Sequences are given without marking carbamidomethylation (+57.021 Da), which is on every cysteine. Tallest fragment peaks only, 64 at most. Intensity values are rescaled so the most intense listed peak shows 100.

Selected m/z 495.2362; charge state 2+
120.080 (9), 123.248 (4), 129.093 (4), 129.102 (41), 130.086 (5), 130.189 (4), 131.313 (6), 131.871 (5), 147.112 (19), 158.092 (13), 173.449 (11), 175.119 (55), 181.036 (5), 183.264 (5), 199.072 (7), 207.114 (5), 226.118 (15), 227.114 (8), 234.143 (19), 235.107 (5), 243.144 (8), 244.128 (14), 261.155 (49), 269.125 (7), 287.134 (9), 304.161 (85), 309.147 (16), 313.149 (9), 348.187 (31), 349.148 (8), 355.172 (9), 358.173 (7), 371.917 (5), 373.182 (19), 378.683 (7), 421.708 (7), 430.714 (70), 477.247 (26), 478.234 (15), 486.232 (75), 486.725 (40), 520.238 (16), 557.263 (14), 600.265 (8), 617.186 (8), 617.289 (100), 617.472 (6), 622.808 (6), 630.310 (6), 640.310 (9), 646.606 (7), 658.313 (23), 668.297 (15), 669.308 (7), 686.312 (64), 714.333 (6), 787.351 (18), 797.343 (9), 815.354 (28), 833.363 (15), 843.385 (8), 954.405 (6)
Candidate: ESRPSEER
Estimated probability: 0.80
Alternative assignments: something else [0.20]
Explained peaks: 158.092 y1-NH3; 175.119 y1; 199.072 b2-H2O; 287.134 y2-NH3; 304.161 y2; 309.147 y5++; 355.172 b3-H2O; 373.182 b3; 378.683 y6-NH3++; 421.708 y7-H2O++; 430.714 y7++; 486.232 precursor-H2O++; 486.725 precursor-NH3++; 520.238 y4; 557.263 b5; 600.265 y5-NH3; 617.289 y5; 658.313 a6; 668.297 b6-H2O; 686.312 b6; 797.343 b7-H2O; 815.354 b7

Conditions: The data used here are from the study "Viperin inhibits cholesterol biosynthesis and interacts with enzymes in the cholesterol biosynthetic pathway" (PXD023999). The origin of the sample is Homo sapiens. The sample: strain: HEK293T; material: cells; genotype: 3x-FLAG empty vector; treatment: anti-FLAG pull-down; extract: anti-FLAG immunoprecipitation. The protease here was trypsin. Instrument used: Orbitrap Fusion. Fragmentation used: HCD.